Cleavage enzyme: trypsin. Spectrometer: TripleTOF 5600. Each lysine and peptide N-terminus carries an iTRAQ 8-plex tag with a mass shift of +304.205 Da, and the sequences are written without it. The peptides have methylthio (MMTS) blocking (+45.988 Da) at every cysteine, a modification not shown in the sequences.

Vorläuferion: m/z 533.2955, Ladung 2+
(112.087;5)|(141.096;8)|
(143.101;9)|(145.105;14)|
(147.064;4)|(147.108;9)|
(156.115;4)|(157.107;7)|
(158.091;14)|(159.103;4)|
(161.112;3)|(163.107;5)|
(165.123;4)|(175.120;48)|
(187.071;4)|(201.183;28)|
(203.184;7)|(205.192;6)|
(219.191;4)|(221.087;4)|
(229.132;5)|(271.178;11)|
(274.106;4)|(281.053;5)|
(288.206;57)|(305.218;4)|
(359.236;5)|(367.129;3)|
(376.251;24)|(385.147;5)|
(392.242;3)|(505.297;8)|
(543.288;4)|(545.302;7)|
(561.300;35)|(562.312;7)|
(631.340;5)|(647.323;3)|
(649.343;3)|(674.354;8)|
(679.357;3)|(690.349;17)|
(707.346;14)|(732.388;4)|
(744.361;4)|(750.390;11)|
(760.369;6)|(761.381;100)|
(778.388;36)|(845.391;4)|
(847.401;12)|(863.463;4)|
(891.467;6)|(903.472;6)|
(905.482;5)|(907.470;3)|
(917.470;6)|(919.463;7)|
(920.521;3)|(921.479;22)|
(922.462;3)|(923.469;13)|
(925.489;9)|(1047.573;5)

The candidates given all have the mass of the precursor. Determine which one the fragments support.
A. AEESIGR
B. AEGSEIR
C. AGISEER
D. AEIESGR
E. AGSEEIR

B fits best. How many b and y ions match? 6 for A, 10 for B, 4 for C, 6 for D and 7 for E.

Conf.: near certain, 99%
Annotated peaks:
y1: 175.120
y2: 288.206
y5: 561.300
y6: 690.349
b1: 376.251
b2: 505.297
b3: 562.312
b4: 649.343
b5: 778.388
b6: 891.467
y1-H2O: 157.107
y1-NH3: 158.091
y2-NH3: 271.178
y5-H2O: 543.288
b4-H2O: 631.340
b5-H2O: 760.369
a5: 750.390
internal EGS: 274.106
imm R-NH3: 112.087